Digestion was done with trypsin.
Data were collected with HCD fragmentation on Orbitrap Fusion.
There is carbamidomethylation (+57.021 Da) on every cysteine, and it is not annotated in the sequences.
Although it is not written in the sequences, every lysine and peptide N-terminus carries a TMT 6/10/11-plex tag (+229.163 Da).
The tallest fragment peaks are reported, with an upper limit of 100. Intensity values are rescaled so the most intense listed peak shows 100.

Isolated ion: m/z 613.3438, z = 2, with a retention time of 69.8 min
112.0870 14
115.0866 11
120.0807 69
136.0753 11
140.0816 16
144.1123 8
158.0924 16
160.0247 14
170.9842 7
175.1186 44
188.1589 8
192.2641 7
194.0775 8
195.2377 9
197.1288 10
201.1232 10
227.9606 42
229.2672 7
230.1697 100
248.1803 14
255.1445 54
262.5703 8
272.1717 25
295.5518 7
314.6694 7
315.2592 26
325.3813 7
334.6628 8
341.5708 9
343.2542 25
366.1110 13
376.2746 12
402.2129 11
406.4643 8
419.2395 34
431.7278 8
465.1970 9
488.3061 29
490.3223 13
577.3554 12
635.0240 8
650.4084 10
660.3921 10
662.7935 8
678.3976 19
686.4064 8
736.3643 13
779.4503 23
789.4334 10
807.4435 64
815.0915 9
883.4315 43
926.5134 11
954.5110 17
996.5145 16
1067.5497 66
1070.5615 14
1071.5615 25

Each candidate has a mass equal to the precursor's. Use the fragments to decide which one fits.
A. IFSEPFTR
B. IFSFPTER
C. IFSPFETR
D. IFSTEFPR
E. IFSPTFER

Best fit: D
b and y ions that find a matching peak: 6 for A, 6 for B, 6 for C, 11 for D and 6 for E.

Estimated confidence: 0.99
Identified fragments:
112.0870  imm. R-NH3
120.0807  imm. F
158.0924  y(1)-NH3
175.1186  y(1)
230.1697  cleaved tag
255.1445  y(2)-NH3
272.1717  y(2)
315.2592  a(1)
343.2542  b(1)
402.2129  y(3)-NH3
419.2395  y(3)
465.1970  int(FSTE)
490.3223  b(2)
577.3554  b(3)
650.4084  a(4)
660.3921  b(4)-H2O
678.3976  b(4)
736.3643  y(6)
779.4503  a(5)
789.4334  b(5)-H2O
807.4435  b(5)
883.4315  y(7)
926.5134  a(6)
954.5110  b(6)